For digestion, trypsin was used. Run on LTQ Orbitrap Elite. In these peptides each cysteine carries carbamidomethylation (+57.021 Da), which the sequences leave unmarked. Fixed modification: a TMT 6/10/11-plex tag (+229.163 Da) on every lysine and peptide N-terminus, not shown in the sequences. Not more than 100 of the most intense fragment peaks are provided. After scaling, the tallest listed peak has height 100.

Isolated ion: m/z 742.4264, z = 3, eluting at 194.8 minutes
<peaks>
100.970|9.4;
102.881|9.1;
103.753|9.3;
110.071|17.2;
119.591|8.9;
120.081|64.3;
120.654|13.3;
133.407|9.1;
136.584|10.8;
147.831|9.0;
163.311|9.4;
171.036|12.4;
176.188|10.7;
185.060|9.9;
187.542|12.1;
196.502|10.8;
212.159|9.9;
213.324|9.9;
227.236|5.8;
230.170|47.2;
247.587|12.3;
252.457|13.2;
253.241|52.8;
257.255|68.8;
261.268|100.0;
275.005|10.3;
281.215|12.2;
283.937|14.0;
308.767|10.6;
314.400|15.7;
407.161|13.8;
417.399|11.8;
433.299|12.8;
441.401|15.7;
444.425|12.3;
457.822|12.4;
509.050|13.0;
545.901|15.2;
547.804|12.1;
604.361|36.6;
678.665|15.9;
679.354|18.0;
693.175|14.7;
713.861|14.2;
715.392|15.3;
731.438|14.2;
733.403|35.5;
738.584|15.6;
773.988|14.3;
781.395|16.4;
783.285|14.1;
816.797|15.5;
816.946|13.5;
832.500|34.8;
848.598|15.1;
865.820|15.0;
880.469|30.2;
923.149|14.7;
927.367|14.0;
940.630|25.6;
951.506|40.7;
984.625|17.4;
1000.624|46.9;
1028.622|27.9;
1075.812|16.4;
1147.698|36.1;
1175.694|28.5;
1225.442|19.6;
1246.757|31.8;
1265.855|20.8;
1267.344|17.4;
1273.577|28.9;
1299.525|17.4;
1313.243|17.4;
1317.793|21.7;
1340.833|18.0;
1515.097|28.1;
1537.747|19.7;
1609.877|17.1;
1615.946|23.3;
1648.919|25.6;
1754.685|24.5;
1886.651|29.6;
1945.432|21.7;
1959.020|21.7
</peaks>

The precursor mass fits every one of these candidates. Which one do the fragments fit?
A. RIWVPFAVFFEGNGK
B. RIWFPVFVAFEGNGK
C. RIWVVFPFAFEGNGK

The answer is B. Matches among the b and y ions: 5 for A, 8 for B and 5 for C.

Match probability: 99%
Interpreted peaks:
y2	433.299
y4	604.361
y5	733.403
y6	880.469
y7	951.506
b4	832.500
b6	1028.622
b7	1175.694
y5-H2O	715.392
a6	1000.624
a7	1147.698
immonium F	120.081
intact tag	230.170